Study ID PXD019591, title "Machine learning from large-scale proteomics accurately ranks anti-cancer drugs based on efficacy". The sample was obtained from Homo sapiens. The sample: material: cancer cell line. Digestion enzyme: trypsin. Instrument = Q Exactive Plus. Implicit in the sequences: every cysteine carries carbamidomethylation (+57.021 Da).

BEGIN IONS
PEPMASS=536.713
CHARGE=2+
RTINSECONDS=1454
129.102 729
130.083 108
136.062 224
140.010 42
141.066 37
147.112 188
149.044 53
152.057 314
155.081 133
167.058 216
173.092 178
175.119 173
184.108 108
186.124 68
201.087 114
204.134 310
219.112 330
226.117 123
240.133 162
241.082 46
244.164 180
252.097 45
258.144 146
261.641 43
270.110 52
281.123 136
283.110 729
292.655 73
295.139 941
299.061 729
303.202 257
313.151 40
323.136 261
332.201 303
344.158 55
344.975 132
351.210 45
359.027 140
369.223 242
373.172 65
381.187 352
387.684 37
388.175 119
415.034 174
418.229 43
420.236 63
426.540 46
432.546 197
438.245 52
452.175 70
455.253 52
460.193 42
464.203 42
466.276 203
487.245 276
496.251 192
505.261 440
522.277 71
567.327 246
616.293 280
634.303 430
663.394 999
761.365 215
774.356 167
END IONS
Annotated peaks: 147.112 is y1 +K; 204.134 is y2 +G; 303.202 is y3 +V; 418.229 is y4 +D; 505.261 is y5 +S; 634.303 is y6 +E; 201.087 is b2 +EA; 129.102 is y1-H2O; 186.124 is y2-H2O; 487.245 is y5-H2O; 616.293 is y6-H2O; 774.356 is y8-H3PO4; 387.684 is y8-H3PO4²⁺; 270.110 is b3-H3PO4; 173.092 is a2
Call: EAS(ph)AESDVGK - firm
Mods: phosphorylation on S3 | Molecular formula: C39H66N11O22P | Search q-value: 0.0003 | Species: Homo sapiens | Order not shown by the fragments: E1-A2, S3-A4